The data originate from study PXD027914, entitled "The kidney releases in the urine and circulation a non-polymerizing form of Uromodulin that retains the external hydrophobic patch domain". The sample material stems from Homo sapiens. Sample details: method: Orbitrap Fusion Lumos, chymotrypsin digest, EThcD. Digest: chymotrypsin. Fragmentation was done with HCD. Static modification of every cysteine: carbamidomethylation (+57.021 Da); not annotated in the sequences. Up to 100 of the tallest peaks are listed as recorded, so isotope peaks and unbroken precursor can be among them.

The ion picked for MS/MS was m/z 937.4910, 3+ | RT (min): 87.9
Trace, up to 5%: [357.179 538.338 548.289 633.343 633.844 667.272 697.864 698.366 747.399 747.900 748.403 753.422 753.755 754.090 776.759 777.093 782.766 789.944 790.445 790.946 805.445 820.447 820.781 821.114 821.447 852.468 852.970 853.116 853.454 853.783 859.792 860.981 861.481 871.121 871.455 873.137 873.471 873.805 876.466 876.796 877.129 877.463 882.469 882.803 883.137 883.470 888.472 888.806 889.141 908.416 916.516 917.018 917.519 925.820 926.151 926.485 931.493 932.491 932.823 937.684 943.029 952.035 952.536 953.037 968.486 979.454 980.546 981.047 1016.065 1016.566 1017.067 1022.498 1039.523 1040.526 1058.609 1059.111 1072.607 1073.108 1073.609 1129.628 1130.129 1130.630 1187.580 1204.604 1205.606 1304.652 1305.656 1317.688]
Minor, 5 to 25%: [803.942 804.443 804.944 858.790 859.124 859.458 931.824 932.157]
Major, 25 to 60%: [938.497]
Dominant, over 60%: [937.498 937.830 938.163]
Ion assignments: 667.272 -> y6, 908.416 -> y9, 979.454 -> y10, 1204.604 -> y12, 1317.688 -> y13, 548.289 -> b11²⁺, 633.343 -> b13²⁺, 697.864 -> b14²⁺, 747.399 -> b15²⁺, 803.942 -> b16²⁺, 852.468 -> b17²⁺, 916.516 -> b18²⁺, 952.035 -> b19²⁺, 980.546 -> b20²⁺, 1016.065 -> b21²⁺, 1072.607 -> b22²⁺, 1129.628 -> b23²⁺, 1187.580 -> y12-NH3, 943.029 -> b19-H2O²⁺, 931.493 -> parent-H2O³⁺, 931.824 -> parent-NH3³⁺, 937.498 -> parent³⁺, 538.338 -> int. PKAGAL, 633.844 -> b13²⁺ isotope, 698.366 -> b14²⁺ isotope, 747.900 -> b15²⁺ isotope, 748.403 -> b15²⁺ 2nd isotope, 804.443 -> b16²⁺ isotope, 804.944 -> b16²⁺ 2nd isotope, 805.445 -> b16²⁺ 3rd isotope, 852.970 -> b17²⁺ isotope, 917.018 -> b18²⁺ isotope, 917.519 -> b18²⁺ 2nd isotope, 932.157 -> parent-NH3³⁺ isotope, 932.491 -> parent-NH3³⁺ 2nd isotope, 932.823 -> parent-NH3³⁺ 3rd isotope, 937.830 -> parent³⁺ isotope, 938.163 -> parent³⁺ 2nd isotope, 938.497 -> parent³⁺ 3rd isotope, 952.536 -> b19²⁺ isotope, 953.037 -> b19²⁺ 2nd isotope, 981.047 -> b20²⁺ isotope, 1016.566 -> b21²⁺ isotope, 1017.067 -> b21²⁺ 2nd isotope, 1073.108 -> b22²⁺ isotope, 1073.609 -> b22²⁺ 2nd isotope, 1130.129 -> b23²⁺ isotope, 1130.630 -> b23²⁺ 2nd isotope, 1205.606 -> y12 isotope
Peptide call: (-17.03)-QVRANSAGATRAVEVLPKAGALNSNDAF (prob. 0.99)
PTMs: cyclisation to pyroglutamate on the N-terminus
Mass error: +1.4 ppm
Intensity explained: 83%
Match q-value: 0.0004
Protein's organism: Homo sapiens
Neutral mass: 2809.451 Da